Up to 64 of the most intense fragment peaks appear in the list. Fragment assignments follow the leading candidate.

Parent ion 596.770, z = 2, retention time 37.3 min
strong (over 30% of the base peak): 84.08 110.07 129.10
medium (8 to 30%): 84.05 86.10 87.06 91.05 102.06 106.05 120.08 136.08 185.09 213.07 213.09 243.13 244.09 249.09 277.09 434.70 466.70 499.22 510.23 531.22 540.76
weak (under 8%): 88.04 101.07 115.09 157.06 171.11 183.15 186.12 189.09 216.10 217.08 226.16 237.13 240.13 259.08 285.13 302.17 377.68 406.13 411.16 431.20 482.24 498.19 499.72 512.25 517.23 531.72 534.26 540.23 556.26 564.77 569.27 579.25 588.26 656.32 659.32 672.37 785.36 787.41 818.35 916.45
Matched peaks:
84.08 immonium K-NH3
110.07 immonium H
120.08 immonium F
86.10 immonium L/I
466.70 b7^2+
84.05 immonium E-H2O
243.13 y2-H2O
249.09 a2
531.22 b8^2+
87.06 immonium N
102.06 immonium E
277.09 b2
213.09 b2-CH4SO
259.08 b2-H2O
564.77 precursor-CH4SO^2+
512.25 y4
406.13 b3
916.45 y7
787.41 y6
818.35 b6
659.32 y5
588.26 precursor-NH3^2+
Likeliest peptide: M(ox)EEKFHNEL 0.99
Chemical formula: C51H77N13O18S
Monoisotopic mass: 1191.5230 Da
Bonds covered: 7 of 8
From protein: Nucleoprotein TPR (TPR, P12270)
Residues: 271-279
Precursor neutral mass: 1191.525 Da

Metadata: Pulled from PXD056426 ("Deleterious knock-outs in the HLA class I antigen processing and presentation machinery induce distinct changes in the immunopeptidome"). Material from Homo sapiens was analysed. Conditions of this sample: strain: HAP1; material: cultured cells; extract: HLA class I immunopeptides (W6/32 immunoprecipitation). The experiment did not involve protease digestion of the sample. MS instrument: Q Exactive HF | fragmentation: HCD.